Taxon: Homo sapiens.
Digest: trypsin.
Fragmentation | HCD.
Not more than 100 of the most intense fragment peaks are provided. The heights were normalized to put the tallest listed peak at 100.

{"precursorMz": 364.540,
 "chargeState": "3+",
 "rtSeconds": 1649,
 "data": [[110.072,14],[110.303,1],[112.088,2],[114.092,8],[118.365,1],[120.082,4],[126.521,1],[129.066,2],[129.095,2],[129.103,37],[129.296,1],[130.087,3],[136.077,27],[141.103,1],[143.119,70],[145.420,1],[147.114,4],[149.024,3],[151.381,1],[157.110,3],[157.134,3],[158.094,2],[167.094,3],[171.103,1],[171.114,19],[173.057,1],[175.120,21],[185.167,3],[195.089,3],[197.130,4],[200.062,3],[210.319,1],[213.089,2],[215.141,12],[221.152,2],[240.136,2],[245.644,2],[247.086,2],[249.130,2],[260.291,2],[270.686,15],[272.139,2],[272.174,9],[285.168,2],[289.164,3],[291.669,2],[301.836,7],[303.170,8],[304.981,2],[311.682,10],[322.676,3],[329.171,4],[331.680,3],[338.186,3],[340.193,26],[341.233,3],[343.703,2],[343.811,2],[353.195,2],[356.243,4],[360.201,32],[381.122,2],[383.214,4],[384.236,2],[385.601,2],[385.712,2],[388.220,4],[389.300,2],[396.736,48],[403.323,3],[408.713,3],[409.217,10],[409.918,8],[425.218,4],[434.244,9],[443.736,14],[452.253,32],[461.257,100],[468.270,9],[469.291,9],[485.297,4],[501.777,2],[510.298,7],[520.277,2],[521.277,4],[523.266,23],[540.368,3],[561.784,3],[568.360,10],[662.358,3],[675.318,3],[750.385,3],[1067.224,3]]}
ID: GLELGHGRPR, probability 90%
Modifications: none; Elemental formula: C46H78N18O13; Protein's organism: Homo sapiens; Residues whose order the peaks leave open: G1-L2, G7-R8
Ion assignments: {"110.07": "immonium H", "112.09": "immonium R-NH3", "143.12": "a2", "157.11": "y1-H2O", "158.09": "y1-NH3", "167.09": "int. GH-CO", "171.11": "b2", "175.12": "y1", "195.09": "int. GH", "272.17": "y2", "303.17": "y5-NH3++", "311.68": "y5++", "331.68": "y6-NH3++", "340.19": "y6++", "388.22": "y7-NH3++", "396.74": "y7++", "452.25": "b5-H2O", "461.26": "y8++", "468.27": "y4-NH3", "485.30": "y4", "662.36": "y6-NH3"}